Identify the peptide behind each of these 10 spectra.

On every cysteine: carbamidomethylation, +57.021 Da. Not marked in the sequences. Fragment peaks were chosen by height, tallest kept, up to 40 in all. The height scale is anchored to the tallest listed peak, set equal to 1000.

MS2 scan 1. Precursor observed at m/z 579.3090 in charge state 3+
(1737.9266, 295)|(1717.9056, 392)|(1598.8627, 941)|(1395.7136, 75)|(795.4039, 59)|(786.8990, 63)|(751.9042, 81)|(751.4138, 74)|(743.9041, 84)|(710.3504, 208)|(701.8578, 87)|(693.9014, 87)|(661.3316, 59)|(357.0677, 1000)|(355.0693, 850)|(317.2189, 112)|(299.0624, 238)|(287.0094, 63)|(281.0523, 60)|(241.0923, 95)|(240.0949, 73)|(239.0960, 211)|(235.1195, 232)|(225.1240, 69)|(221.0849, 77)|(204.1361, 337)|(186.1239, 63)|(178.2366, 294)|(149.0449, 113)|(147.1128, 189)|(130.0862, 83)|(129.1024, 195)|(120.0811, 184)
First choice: HPDGWTLDRIEVLGK (prob. 0.90)
Modified residues: none | Molecular formula: C78H122N22O23 | Calculated monoisotopic mass: 1734.9053 Da | Precursor mass error: -0.1 ppm | Share of listed intensity explained: 38% | Backbone bonds with an ion: 6 of 14 | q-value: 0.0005 | Species: Trichoplusia ni
Peak identities: 147.1128 -> y1, 204.1361 -> y2, 317.2189 -> y3, 693.9014 -> y12 2+, 751.4138 -> y13 2+, 1598.8627 -> y14, 235.1195 -> b2, 710.3504 -> b12 2+, 795.4039 -> b14 2+, 129.1024 -> y1-H2O, 130.0862 -> y1-NH3, 186.1239 -> y2-H2O, 786.8990 -> b14-NH3 2+

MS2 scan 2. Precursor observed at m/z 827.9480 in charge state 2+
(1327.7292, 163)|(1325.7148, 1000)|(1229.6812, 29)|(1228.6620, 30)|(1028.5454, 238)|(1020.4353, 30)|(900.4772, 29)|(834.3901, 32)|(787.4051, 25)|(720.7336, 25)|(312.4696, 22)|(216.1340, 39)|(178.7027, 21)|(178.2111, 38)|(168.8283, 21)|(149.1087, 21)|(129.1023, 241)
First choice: NSKPSIGALVENAQAR (prob. 0.90)
Modified residues: none | Molecular formula: C69H119N23O24 | Calculated monoisotopic mass: 1653.8798 Da | Precursor mass error: +1.0 ppm | Share of listed intensity explained: 66% | Backbone bonds with an ion: 4 of 15 | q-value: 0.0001 | Species: Trichoplusia ni
Peak identities: 787.4051 -> y7, 1028.5454 -> y10, 1228.6620 -> y12, 1325.7148 -> y13, 216.1340 -> SK internal

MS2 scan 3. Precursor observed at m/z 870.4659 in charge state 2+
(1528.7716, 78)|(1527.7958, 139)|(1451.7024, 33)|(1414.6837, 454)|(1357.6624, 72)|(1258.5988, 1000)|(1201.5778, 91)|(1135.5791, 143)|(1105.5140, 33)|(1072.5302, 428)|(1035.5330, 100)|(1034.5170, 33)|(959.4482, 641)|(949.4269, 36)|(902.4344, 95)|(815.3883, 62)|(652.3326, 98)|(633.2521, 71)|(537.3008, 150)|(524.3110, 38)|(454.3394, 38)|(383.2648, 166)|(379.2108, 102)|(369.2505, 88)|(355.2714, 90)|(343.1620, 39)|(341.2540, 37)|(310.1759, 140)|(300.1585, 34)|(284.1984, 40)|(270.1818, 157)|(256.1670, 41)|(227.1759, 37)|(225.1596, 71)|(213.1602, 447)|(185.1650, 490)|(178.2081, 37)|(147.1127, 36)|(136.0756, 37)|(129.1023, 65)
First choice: VILGVGELGSYDNIYK (prob. 0.99)
Modified residues: none | Molecular formula: C80H126N18O25 | Calculated monoisotopic mass: 1738.9142 Da | Precursor mass error: +1.8 ppm | Share of listed intensity explained: 81% | Backbone bonds with an ion: 13 of 15 | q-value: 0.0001 | Species: Trichoplusia ni
Peak identities: 147.1127 -> y1, 310.1759 -> y2, 537.3008 -> y4, 652.3326 -> y5, 815.3883 -> y6, 902.4344 -> y7, 959.4482 -> y8, 1072.5302 -> y9, 1201.5778 -> y10, 1258.5988 -> y11, 1357.6624 -> y12, 1414.6837 -> y13, 213.1602 -> b2, 383.2648 -> b4, 129.1023 -> y1-H2O, 185.1650 -> a2, 355.2714 -> a4, 227.1759 -> IL internal, 270.1818 -> LGV internal, 284.1984 -> ILG internal, 343.1620 -> DNI internal, 136.0756 -> immonium Y

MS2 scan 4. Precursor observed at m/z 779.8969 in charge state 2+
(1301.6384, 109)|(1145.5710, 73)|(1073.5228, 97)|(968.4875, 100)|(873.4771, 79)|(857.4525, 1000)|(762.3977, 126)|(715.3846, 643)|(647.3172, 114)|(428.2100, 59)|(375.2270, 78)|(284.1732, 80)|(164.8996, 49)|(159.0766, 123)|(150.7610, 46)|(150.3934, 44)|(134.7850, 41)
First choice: SAVSTQQPLSFEHK (prob. 0.90)
Modified residues: none | Molecular formula: C68H107N19O23 | Calculated monoisotopic mass: 1557.7787 Da | Precursor mass error: +0.3 ppm | Share of listed intensity explained: 55% | Backbone bonds with an ion: 5 of 13 | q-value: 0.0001 | Species: Trichoplusia ni
Peak identities: 284.1732 -> y2, 647.3172 -> y5, 857.4525 -> y7, 1301.6384 -> y11, 159.0766 -> b2, 968.4875 -> y8-NH3, 428.2100 -> b5-H2O

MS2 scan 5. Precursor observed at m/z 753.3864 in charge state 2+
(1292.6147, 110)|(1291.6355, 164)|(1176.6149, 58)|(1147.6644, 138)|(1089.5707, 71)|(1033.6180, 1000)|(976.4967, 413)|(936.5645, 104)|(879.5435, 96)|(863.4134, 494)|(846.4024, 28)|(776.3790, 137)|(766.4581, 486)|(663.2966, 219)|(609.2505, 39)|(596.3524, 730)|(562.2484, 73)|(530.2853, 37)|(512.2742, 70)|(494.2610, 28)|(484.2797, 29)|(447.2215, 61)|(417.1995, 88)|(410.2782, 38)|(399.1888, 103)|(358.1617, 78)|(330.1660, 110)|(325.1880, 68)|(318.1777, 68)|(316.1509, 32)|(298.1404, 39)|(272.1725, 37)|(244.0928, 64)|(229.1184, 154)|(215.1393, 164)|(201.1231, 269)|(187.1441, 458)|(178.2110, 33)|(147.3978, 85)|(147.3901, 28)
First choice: TLDSLLSITDENGK (prob. 0.99)
Modified residues: none | Molecular formula: C63H108N16O26 | Calculated monoisotopic mass: 1504.7621 Da | Precursor mass error: -2.5 ppm | Share of listed intensity explained: 50% | Backbone bonds with an ion: 10 of 13 | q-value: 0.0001 | Species: Trichoplusia ni
Peak identities: 318.1777 -> y3, 447.2215 -> y4, 562.2484 -> y5, 663.2966 -> y6, 776.3790 -> y7, 863.4134 -> y8, 976.4967 -> y9, 1176.6149 -> y11, 1291.6355 -> y12, 215.1393 -> b2, 330.1660 -> b3, 417.1995 -> b4, 530.2853 -> b5, 399.1888 -> b4-H2O, 512.2742 -> b5-H2O, 187.1441 -> a2, 201.1231 -> SL internal, 229.1184 -> LD internal, 244.0928 -> EN internal, 298.1404 -> LDS-H2O internal, 316.1509 -> LDS internal

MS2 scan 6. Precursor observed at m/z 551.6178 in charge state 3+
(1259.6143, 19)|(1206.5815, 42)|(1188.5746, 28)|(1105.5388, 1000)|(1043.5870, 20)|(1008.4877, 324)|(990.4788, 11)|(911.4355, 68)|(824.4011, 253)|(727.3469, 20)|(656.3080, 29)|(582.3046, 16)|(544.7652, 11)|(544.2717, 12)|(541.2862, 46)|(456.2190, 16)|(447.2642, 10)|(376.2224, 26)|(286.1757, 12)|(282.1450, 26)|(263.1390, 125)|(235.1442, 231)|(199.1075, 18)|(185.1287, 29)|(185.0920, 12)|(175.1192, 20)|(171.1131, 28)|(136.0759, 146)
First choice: YVLATPPSPADTQHR (prob. 0.99)
Modified residues: none | Molecular formula: C73H113N21O23 | Calculated monoisotopic mass: 1651.8318 Da | Precursor mass error: -0.2 ppm | Share of listed intensity explained: 99% | Backbone bonds with an ion: 11 of 14 | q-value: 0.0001 | Species: Trichoplusia ni
Peak identities: 175.1192 -> y1, 541.2862 -> y4, 656.3080 -> y5, 727.3469 -> y6, 824.4011 -> y7, 911.4355 -> y8, 456.2190 -> y8 2+, 1008.4877 -> y9, 1105.5388 -> y10, 1206.5815 -> y11, 263.1390 -> b2, 376.2224 -> b3, 447.2642 -> b4, 990.4788 -> y9-H2O, 544.2717 -> y10-H2O 2+, 544.7652 -> y10-NH3 2+, 1188.5746 -> y11-H2O, 1259.6143 -> y12-H2O, 235.1442 -> a2, 171.1131 -> TP-CO internal, 185.0920 -> PS internal, 185.1287 -> LA internal, 199.1075 -> TP internal, 282.1450 -> PPS internal, 286.1757 -> LAT internal, 136.0759 -> immonium Y

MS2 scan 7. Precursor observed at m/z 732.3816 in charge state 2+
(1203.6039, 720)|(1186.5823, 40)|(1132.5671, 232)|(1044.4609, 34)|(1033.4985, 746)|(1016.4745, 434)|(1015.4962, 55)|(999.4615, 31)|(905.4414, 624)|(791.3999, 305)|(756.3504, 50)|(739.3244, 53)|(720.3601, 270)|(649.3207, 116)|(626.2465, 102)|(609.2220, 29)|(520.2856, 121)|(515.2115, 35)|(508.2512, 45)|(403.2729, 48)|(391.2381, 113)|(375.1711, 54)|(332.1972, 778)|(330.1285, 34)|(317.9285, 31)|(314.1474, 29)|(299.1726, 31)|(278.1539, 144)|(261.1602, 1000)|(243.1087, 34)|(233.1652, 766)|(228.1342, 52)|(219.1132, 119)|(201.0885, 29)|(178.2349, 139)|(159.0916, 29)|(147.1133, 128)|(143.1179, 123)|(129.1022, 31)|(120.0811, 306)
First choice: LFAVQNAAEELMK (prob. 0.99)
Modified residues: none | Molecular formula: C65H106N16O20S | Calculated monoisotopic mass: 1462.7490 Da | Precursor mass error: -0.2 ppm | Share of listed intensity explained: 91% | Backbone bonds with an ion: 11 of 12 | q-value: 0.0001
Peak identities: 147.1133 -> y1, 278.1539 -> y2, 391.2381 -> y3, 520.2856 -> y4, 649.3207 -> y5, 720.3601 -> y6, 791.3999 -> y7, 905.4414 -> y8, 1033.4985 -> y9, 1132.5671 -> y10, 1203.6039 -> y11, 261.1602 -> b2, 332.1972 -> b3, 129.1022 -> y1-H2O, 1015.4962 -> y9-H2O, 1016.4745 -> y9-NH3, 508.2512 -> y9-H2O 2+, 1186.5823 -> y11-NH3, 233.1652 -> a2, 201.0885 -> AE internal, 219.1132 -> FA internal, 228.1342 -> VQ internal, 243.1087 -> QN internal, 299.1726 -> AVQ internal, 314.1474 -> QNA internal, 330.1285 -> AEE internal, 120.0811 -> immonium F

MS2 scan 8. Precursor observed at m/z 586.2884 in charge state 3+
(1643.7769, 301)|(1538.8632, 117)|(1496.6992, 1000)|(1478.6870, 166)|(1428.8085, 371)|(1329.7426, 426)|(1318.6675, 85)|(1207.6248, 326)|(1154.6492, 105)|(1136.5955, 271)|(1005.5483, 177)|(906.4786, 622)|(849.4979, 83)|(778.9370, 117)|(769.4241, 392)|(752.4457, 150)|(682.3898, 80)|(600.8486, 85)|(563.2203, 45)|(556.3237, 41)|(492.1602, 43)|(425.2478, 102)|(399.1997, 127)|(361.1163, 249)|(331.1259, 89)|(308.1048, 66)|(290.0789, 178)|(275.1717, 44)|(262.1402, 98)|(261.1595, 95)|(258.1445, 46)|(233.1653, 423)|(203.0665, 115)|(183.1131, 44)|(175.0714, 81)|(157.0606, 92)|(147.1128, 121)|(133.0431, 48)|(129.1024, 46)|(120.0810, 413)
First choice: LFCEAMVHSLGLHDK (prob. 0.99)
Modified residues: only the fixed ones | Molecular formula: C77H121N21O22S2 | Calculated monoisotopic mass: 1755.8436 Da | Precursor mass error: -0.2 ppm | Share of listed intensity explained: 72% | Backbone bonds with an ion: 11 of 14 | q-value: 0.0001 | Species: Trichoplusia ni
Peak identities: 147.1128 -> y1, 262.1402 -> y2, 399.1997 -> y3, 682.3898 -> y6, 769.4241 -> y7, 906.4786 -> y8, 1005.5483 -> y9, 1136.5955 -> y10, 1207.6248 -> y11, 1496.6992 -> y13, 1643.7769 -> y14, 261.1595 -> b2, 129.1024 -> y1-H2O, 1318.6675 -> y12-H2O, 1478.6870 -> y13-H2O, 233.1653 -> a2, 258.1445 -> SLG internal, 290.0789 -> CE internal, 308.1048 -> FC internal, 361.1163 -> CEA internal, 492.1602 -> CEAM internal, 120.0810 -> immonium F, 133.0431 -> immonium C(cam)

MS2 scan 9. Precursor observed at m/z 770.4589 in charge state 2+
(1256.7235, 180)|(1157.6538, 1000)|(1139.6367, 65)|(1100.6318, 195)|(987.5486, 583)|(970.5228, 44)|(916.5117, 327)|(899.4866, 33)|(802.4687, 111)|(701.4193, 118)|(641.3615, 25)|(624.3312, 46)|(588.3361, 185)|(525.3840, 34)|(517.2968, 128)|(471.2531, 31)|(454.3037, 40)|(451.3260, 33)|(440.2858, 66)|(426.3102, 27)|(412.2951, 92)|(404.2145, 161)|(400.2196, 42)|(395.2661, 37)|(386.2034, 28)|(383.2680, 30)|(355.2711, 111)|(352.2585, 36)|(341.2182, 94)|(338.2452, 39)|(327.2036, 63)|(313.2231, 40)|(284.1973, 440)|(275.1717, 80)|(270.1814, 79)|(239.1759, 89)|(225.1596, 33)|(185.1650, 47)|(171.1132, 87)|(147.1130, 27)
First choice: LGLVGLANTLAIEGAK (prob. 0.99)
Modified residues: none | Molecular formula: C69H122N18O21 | Calculated monoisotopic mass: 1538.9032 Da | Precursor mass error: +0.0 ppm | Share of listed intensity explained: 89% | Backbone bonds with an ion: 13 of 15 | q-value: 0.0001 | Species: Trichoplusia ni
Peak identities: 147.1130 -> y1, 275.1717 -> y3, 404.2145 -> y4, 517.2968 -> y5, 588.3361 -> y6, 701.4193 -> y7, 802.4687 -> y8, 916.5117 -> y9, 987.5486 -> y10, 1100.6318 -> y11, 1157.6538 -> y12, 1256.7235 -> y13, 171.1132 -> b2, 284.1973 -> b3, 383.2680 -> b4, 440.2858 -> b5, 386.2034 -> y4-H2O, 899.4866 -> y9-NH3, 970.5228 -> y10-NH3, 1139.6367 -> y12-H2O, 355.2711 -> a4, 412.2951 -> a5, 270.1814 -> GLV internal, 327.2036 -> GLVG internal, 341.2182 -> VGLA internal, 400.2196 -> LANT internal

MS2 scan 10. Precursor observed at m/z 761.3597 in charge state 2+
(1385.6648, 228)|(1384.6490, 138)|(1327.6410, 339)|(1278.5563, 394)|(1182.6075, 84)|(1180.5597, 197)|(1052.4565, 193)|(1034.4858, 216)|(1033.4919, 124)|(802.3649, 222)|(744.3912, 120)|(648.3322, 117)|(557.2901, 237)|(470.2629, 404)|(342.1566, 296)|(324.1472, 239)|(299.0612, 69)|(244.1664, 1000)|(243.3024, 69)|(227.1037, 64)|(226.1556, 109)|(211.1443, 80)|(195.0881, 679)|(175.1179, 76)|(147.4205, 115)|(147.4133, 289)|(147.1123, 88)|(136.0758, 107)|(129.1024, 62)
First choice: HGFFGGAQYSPEPK (prob. 0.99)
Modified residues: none | Molecular formula: C71H96N18O20 | Calculated monoisotopic mass: 1520.7048 Da | Precursor mass error: +0.0 ppm | Share of listed intensity explained: 77% | Backbone bonds with an ion: 9 of 13 | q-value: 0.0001
Peak identities: 147.1123 -> y1, 244.1664 -> y2, 470.2629 -> y4, 557.2901 -> y5, 1033.4919 -> y10, 1180.5597 -> y11, 1327.6410 -> y12, 1384.6490 -> y13, 195.0881 -> b2, 342.1566 -> b3, 802.3649 -> b8, 1052.4565 -> b10, 1278.5563 -> b12, 129.1024 -> y1-H2O, 226.1556 -> y2-H2O, 324.1472 -> b3-H2O, 227.1037 -> PE internal, 136.0758 -> immonium Y

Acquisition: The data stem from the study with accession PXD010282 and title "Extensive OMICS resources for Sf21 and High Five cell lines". Organisms in this study: Spodoptera frugiperda and Trichoplusia ni. The peptides come from proteins digested with trypsin. Where isotope peaks gave a fragment's charge, it was converted to its singly charged m/z.